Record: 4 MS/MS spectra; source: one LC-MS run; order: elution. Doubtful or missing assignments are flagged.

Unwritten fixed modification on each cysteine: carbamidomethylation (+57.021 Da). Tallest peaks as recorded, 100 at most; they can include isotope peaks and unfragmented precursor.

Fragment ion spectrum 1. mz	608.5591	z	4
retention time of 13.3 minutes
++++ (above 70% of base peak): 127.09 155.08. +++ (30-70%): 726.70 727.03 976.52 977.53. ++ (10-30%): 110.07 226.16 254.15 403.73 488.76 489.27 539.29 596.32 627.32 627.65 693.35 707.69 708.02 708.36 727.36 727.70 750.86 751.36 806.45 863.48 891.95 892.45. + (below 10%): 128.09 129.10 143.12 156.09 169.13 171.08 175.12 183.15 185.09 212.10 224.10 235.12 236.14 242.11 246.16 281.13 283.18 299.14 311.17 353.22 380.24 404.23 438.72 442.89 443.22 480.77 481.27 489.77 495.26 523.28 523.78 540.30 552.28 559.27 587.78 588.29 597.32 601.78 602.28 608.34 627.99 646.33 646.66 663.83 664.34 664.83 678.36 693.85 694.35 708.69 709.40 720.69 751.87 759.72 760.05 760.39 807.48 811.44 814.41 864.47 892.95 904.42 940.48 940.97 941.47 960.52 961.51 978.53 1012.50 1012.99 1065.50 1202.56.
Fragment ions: nothing assigned
Call: unknown

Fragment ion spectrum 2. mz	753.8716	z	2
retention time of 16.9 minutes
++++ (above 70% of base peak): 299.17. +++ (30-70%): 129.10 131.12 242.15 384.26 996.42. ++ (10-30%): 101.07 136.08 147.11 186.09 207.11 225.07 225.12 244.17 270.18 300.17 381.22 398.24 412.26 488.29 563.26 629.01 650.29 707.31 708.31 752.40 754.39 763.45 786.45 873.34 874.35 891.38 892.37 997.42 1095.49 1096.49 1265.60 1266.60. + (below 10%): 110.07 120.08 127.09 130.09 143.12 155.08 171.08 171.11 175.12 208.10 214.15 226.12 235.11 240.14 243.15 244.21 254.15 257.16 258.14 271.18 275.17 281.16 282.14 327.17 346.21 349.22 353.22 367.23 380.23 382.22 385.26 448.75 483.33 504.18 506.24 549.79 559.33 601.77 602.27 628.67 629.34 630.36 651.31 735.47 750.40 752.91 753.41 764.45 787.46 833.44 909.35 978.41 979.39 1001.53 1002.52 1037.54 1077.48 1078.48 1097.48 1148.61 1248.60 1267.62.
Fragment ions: 101.07: Q immonium | 129.10: y1-H2O | 130.09: y1-NH3 | 143.12: GI-CO internal | 147.11: y1 | 171.11: GI internal | 186.09: QG internal | 214.15: a2 | 225.12: b2-NH3 | 242.15: b2 | 243.15: b2 M+1 | 257.16: y2-H2O | 258.14: y2-NH3 | 270.18: GIV internal | 271.18: a3 | 275.17: y2 | 281.16: b3-H2O | 282.14: b3-NH3 | 299.17: b3 | 300.17: b3 M+1 | 346.21: y3 | 384.26: a4 | 385.26: a4 M+1 | 398.24: QGIV internal | 412.26: b4 | 506.24: y4 | 563.26: y5 | 650.29: y6 | 707.31: y7 | 708.31: y7 M+1 | 891.38: y8-H2O | 892.37: y8-H2O M+1 | 978.41: y9-H2O | 979.39: y9-NH3 | 996.42: y9 | 997.42: y9 M+1 | 1077.48: y10-H2O | 1078.48: y10-H2O M+1 | 1095.49: y10 | 1096.49: y10 M+1 | 1265.60: y12 | 1266.60: y12 M+1
Call: LQGIVSW[Oxidation]GSGCAQK
Confidence: 0.75

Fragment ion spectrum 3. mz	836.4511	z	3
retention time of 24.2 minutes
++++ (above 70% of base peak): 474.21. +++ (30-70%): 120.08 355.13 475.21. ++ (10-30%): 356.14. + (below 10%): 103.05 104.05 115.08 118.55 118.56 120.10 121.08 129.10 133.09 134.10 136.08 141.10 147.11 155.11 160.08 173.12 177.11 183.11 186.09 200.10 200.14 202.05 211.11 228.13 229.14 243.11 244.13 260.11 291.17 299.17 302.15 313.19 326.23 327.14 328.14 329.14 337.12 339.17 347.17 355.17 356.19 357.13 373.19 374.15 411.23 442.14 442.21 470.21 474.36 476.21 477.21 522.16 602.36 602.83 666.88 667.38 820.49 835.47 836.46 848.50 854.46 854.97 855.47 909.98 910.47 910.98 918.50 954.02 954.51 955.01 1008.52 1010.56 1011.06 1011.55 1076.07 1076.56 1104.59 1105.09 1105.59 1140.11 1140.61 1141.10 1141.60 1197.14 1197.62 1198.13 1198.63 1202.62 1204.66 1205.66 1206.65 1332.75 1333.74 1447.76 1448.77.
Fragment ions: 104.05: M immonium | 120.08: F immonium | 121.08: F immonium M+1 | 129.10: y1-H2O | 147.11: y1 | 200.14: a2 | 211.11: b2-NH3 | 228.13: b2 | 229.14: b2 M+1 | 243.11: NAG internal | 260.11: AGM internal | 299.17: b3 | 302.15: GML internal | 313.19: LAQ internal | 339.17: b4-NH3 | 347.17: AQF internal | 356.19: b4 | 373.19: AGML internal | 374.15: NAGM internal | 470.21: b5-NH3 | 602.36: y5 | 602.83: y10++ | 666.88: y11++ | 667.38: y11++ M+1 | 848.50: y7 | 854.46: y14++ | 854.97: y14++ M+1 | 855.47: y14++ M+2 | 909.98: y15-NH3++ | 918.50: y15++ | 954.02: y16++ | 954.51: y16++ M+1 | 955.01: y16++ M+2 | 1008.52: y8 | 1010.56: y17++ | 1011.06: y17++ M+1 | 1076.07: y18++ | 1076.56: y18++ M+1 | 1104.59: y19++ | 1105.09: y19++ M+1 | 1105.59: y19++ M+2 | 1140.11: y20++ | 1140.61: y20++ M+1 | 1197.14: y21++ | 1204.66: y10 | 1205.66: y10 M+1 | 1206.65: y10 M+2 | 1332.75: y11 | 1333.74: y11 M+1 | 1447.76: y12 | 1448.77: y12 M+1
Call: INAGMLAQFIDKPVCFVGRLEK selected as M+1
Confidence: 0.60

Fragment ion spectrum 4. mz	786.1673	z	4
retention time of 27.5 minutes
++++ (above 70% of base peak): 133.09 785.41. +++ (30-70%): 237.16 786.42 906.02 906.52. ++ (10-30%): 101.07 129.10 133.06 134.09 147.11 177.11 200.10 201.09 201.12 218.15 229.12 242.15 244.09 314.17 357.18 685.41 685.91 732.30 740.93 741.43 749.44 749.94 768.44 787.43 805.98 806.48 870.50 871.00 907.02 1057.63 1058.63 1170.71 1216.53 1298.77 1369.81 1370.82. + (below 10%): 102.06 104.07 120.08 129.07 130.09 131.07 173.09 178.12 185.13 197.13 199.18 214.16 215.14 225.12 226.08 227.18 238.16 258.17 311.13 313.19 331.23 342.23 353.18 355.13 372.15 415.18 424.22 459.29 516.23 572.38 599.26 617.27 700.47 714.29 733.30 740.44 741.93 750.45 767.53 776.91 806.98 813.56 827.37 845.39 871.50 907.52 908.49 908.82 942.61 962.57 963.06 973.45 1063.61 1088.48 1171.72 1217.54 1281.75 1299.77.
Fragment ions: 101.07: Q immonium | 102.06: E immonium | 129.10: y1-H2O | 130.09: y1-NH3 | 147.11: y1 | 173.09: AE-CO internal | 185.13: IA internal | 200.10: QA internal | 201.09: AE internal | 201.12: a2 | 214.16: LQ-CO internal | 218.15: y2 | 229.12: b2 | 242.15: LQ internal | 244.09: QD internal | 313.19: QIA internal | 314.17: IAE internal | 331.23: y3 | 342.23: y6-NH3++ | 357.18: DLQ internal | 372.15: QDQ internal | 415.18: b4 | 459.29: y4 | 516.23: b5 | 572.38: y5 | 599.26: b6-H2O | 617.27: b6 | 685.41: y12++ | 685.91: y12++ M+1 | 700.47: y6 | 732.30: b7 | 740.44: y13-H2O++ | 740.93: y13-NH3++ | 741.43: y13-NH3++ M+1 | 741.93: y13-NH3++ M+2 | 749.44: y13++ | 749.94: y13++ M+1 | 805.98: y14++ | 806.48: y14++ M+1 | 806.98: y14++ M+2 | 813.56: y7 | 827.37: b8-H2O | 845.39: b8 | 870.50: y15++ | 871.00: y15++ M+1 | 871.50: y15++ M+2 | 906.02: y16++ | 906.52: y16++ M+1 | 907.02: y16++ M+2 | 907.52: y16++ M+3 | 942.61: y8 | 962.57: y17++ | 963.06: y17++ M+1 | 973.45: b9 | 1057.63: y9 | 1058.63: y9 M+1 | 1088.48: b10 | 1170.71: y10 | 1171.72: y10 M+1 | 1216.53: b11 | 1217.54: b11 M+1 | 1281.75: y11-NH3 | 1298.77: y11 | 1299.77: y11 M+1 | 1369.81: y12 | 1370.82: y12 M+1
Call: LDGETTDLQDQIAELQAQIDELKLQLAK selected as M+2
Confidence: 0.99

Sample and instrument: Organisms in this study: Homo sapiens and Mus musculus. Mouse cerebellum lysed in 8 M urea, in-solution trypsin digestion, label-free nLC-ESI-MS/MS on Orbitrap Exploris 480; sacsin immunoprecipitation eluates from differentiated SH-SY5Y cells analysed on Q Exactive HF. Experimental condition: strain: SH-SY5Y; material: SH-SY5Y cells differentiated into neurons; genotype: wild type; treatment: anti-sacsin immunoprecipitation; extract: sacsin immunoprecipitation eluate; method: Q Exactive HF. Peptides were generated by digestion with trypsin. Tandem mass spectra were obtained by HCD.